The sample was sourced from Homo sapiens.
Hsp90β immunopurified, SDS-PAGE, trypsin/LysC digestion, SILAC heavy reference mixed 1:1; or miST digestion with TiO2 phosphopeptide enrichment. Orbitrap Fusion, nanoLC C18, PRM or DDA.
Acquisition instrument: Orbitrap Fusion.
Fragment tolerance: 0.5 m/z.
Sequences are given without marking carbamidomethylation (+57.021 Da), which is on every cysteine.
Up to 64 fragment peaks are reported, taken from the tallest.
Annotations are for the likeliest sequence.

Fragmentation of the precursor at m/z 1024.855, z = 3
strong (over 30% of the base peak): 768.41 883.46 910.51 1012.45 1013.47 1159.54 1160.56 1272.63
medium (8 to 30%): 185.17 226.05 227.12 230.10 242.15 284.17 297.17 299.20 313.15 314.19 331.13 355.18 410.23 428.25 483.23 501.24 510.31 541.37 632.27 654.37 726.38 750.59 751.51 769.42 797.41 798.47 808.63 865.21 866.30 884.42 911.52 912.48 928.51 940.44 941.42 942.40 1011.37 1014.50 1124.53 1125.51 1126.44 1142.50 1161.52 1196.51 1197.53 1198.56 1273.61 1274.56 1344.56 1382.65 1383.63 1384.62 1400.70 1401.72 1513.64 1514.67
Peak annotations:
ion	m/z
y1	185.17
y2-NH3	297.17
b3	299.20
y2	314.19
y3-H2O	410.23
y3	428.25
b5-H2O	483.23
b5	501.24
y4	541.37
y5	654.37
b7	726.38
y6	768.41
b8	797.41
y7	883.46
y7 13C	884.42
b9	910.51
b9 13C	911.52
y8	1012.45
y8 13C	1013.47
y9-NH3	1142.50
y9	1159.54
y9 13C	1160.56
y10	1272.63
y10 13C	1273.61
y24 2+	1344.56
y11-H2O	1382.65
y11	1400.70
y11 13C	1401.72
Potential peptides:
1. GIQSDPQALGSFSGTLLQIFEDNLLNER(+10.01), probability 99%
Modifications: a heavy SILAC label on R28
Molecular formula: C128[13C]6H212N32[15N]4O46
Calculated mass: 3071.5439 Da
Matched intensity: 61%
Backbone bonds with an ion: 17 of 27
Taxon: Homo sapiens
Measured neutral mass: 3071.543 Da
Order not fixed by the main ion series: G1-Q3, P6-Q7, G10-L17